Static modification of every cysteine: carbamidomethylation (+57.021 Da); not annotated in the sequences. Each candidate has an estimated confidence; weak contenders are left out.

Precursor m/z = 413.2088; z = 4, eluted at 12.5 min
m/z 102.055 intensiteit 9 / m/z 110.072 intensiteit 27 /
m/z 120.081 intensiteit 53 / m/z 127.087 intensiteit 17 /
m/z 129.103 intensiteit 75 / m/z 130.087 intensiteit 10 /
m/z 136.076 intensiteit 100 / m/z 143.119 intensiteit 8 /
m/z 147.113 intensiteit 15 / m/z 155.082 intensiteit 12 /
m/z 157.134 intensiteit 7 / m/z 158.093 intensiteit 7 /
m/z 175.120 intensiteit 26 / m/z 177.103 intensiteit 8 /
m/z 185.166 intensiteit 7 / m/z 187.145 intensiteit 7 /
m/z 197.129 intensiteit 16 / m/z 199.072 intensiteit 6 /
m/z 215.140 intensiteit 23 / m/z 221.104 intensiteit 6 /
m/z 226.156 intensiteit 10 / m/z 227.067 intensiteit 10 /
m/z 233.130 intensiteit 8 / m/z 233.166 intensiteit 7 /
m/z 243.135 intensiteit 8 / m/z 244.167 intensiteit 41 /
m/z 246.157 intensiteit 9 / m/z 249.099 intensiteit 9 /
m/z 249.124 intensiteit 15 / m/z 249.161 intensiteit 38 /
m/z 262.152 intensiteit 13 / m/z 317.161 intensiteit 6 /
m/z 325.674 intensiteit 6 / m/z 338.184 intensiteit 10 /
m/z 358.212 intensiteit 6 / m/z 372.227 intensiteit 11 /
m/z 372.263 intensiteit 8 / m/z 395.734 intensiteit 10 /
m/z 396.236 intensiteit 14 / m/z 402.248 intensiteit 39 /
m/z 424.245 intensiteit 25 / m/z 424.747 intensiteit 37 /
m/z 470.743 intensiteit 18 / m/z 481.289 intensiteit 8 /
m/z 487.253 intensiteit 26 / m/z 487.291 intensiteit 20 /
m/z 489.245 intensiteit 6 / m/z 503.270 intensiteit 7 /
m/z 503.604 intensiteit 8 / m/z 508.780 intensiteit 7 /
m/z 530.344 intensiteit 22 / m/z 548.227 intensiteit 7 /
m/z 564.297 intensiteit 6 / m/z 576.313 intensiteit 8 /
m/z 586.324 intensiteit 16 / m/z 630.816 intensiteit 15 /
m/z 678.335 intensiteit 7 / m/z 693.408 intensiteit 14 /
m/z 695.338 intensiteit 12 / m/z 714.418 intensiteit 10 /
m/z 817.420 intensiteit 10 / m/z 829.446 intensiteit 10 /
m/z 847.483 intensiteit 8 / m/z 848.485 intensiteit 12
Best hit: IFEDEAKAEKNEAR (confidence 0.99)
PTMs: none; Elemental formula: C70H112N20O26; Monoisotopic mass: 1648.8057 Da; Matched intensity: 16%; Observed mass: 1648.806 Da; Order not fixed by the main ion series: I1-F2, D4-E5, A6-K7, A8-K10, N11-E12
Peak annotations: 175.120 (y1), 246.157 (y2), 489.245 (y4), 817.420 (y7), 508.780 (y9++), 630.816 (y11++), 695.338 (y12++), 158.093 (y1-NH3), 564.297 (y10-H2O++), 233.166 (a2), 102.055 (immonium E), 120.081 (immonium F)
Looks chimeric with: YIEDGGIDKPK, charge 3, m/z 412.22; its peaks: 147.113 (y1), 244.167 (y2), 372.263 (y3), 487.291 (y4), 714.418 (y7), 829.446 (y8)

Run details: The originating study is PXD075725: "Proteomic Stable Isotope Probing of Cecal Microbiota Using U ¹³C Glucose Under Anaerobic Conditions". Proteins extracted from anaerobic cultures, FASP trypsin digestion (30 kDa filters), desalted; 1 µg peptides on XSelect CSH C18 nanoLC, 90 min gradient, Orbitrap Fusion DDA, HCD MS2 at 30,000 resolution, 5 m/z isolation window. Sample conditions: organism: mouse cecal microbiota; treatment: 100% U-13C glucose labelling; medium: deoxygenated M9 medium with 0.3 g/L sodium thioglycolate; setting: anaerobic incubation. The protein sample was treated with trypsin for digestion. The instrument in this experiment was Orbitrap Fusion Lumos; ions were fragmented by HCD.